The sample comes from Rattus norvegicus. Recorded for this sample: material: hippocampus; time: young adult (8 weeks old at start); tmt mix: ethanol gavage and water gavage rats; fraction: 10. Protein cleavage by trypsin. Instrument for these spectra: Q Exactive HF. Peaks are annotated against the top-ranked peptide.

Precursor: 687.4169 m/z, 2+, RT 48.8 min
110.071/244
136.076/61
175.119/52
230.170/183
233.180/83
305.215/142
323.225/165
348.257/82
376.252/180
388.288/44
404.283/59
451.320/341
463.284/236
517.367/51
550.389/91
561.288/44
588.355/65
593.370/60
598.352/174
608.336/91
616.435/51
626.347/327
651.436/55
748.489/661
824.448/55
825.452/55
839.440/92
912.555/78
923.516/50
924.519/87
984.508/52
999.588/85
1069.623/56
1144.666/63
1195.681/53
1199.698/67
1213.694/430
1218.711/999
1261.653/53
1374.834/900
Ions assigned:
136.076 → immonium Y
305.215 → whole tag
348.257 → a1
376.252 → b1
451.320 → y1
463.284 → b2
550.389 → y2
598.352 → a3
608.336 → b3-H2O
626.347 → b3
651.436 → y3
748.489 → y4
824.448 → b5
825.452 → b5 iso1
923.516 → b6
Shortlist:
  [TMTpro]-ASYPTVK[TMTpro] | firm, 99%
Modifications: a TMTpro tag on the N-terminus and a TMTpro tag on K7
Share of listed intensity explained: 39%
Backbone bonds with an ion: 6 of 6
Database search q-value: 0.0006
Protein match: Ectonucleoside triphosphate diphosphohydrolase 1 (Entpd1, P97687)
Taxon: Rattus norvegicus
Precursor neutral mass: 1372.819 Da
Residues the ladder does not order: none